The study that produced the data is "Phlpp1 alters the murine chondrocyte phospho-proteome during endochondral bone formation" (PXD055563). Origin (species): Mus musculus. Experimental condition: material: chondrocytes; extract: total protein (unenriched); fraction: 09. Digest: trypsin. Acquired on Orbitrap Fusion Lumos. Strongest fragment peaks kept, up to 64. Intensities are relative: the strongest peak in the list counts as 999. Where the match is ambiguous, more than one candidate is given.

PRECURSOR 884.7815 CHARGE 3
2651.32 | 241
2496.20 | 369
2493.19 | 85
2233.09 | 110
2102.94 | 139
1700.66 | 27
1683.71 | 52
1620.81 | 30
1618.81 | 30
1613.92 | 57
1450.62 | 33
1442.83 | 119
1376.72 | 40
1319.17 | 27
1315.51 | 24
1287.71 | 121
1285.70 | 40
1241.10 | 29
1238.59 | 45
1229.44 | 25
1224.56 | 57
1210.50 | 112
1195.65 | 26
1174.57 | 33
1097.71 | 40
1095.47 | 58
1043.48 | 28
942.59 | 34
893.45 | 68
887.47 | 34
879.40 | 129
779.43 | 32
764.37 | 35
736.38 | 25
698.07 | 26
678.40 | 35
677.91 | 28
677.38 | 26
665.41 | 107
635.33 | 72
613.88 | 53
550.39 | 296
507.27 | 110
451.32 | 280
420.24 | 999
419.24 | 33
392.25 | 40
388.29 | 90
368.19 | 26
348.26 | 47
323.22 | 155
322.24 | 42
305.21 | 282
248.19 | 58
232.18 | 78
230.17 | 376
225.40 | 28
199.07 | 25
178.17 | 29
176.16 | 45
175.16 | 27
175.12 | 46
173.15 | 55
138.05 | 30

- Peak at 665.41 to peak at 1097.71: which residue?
  Peak-to-peak difference 432.30; matches lysine (K) with a TMTpro tag, residue mass 432.30.

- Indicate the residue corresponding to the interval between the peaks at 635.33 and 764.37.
  The separation is 129.04, consistent with glutamate (E) at residue mass 129.04.

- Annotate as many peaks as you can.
  451.32  y1 +K(tmtpro)
550.39  y2 +V
665.41  y3 +D
1097.71  y4 +K(tmtpro)
613.88  y5^2 +E
678.40  y6^2 +E
1442.83  y7 +S
779.43  y8^2 +D
887.47  y10^2 +SE
2233.09  y14
420.24  b1 +(tmtpro)-N(deam)
507.27  b2 +S
635.33  b3 +Q
764.37  b4 +E
879.40  b5 +D
1095.47  b7 +SE
1210.50  b8 +D
2102.94  b13
392.25  a1
736.38  a4
677.38  EK(tmtpro)D internal
305.21  intact tag

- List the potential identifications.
  (tmtpro)-N(deam)SQEDSEDSEEK(tmtpro)DVK(tmtpro) - 99%

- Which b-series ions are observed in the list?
  b1, b2, b3, b4, b5, b7, b8 and b13.

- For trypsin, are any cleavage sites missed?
  1, after K12.

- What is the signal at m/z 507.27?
  m/z 507.27 represents b2, namely the first 2 residues (NS), charge 1+.